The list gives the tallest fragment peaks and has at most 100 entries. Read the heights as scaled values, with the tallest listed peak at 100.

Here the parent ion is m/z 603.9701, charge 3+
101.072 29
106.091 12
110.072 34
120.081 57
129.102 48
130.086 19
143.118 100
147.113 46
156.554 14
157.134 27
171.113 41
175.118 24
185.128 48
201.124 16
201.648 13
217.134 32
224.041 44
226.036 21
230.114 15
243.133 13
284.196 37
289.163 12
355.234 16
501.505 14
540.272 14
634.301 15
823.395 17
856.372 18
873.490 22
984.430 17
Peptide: GILALETQQNSDTTYR
Match probability: 0.90
Other candidates: none in contention
PTMs: none; Formula: C76H124N22O29; Theoretical neutral mass: 1808.8905 Da; Cleavages seen: 7 of 15; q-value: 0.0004; From protein: Mannose-6-phosphate isomerase ManA (manA, O31646); Location: 177-192; Organism: Bacillus subtilis; Observed mass: 1808.888 Da
Peak assignments: a2 143.118 | b2 171.113 | b3 284.196 | immonium Q 101.072 | y1 175.118 | y7 856.372 | y8 984.430 | b4 355.234 | y4 540.272

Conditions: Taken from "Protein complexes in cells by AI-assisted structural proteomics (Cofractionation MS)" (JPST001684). The sample derives from Bacillus subtilis subsp. subtilis str. 168. Sample conditions: strain: 168. The protease here was trypsin. Instrument = Q Exactive.